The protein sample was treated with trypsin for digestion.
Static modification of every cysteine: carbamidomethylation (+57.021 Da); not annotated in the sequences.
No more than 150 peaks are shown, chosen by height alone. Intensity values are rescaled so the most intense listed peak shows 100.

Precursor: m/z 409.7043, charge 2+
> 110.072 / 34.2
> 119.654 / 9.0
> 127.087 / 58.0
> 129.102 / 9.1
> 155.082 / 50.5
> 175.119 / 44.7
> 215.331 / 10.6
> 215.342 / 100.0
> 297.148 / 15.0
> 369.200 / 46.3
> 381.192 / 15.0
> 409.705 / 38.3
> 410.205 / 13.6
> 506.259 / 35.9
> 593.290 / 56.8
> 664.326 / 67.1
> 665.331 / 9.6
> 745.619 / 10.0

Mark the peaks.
[(110.072, "imm. H"), (127.087, "a2"), (155.082, "b2"), (175.119, "y1"), (297.148, "y5^2"), (369.200, "y3"), (381.192, "y7^2"), (409.705, "precursor^2"), (410.205, "precursor^2 isotope"), (506.259, "y4"), (593.290, "y5"), (664.326, "y6"), (665.331, "y6 isotope")]

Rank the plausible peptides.
GPASHGHR
Match confidence: almost certain, 99%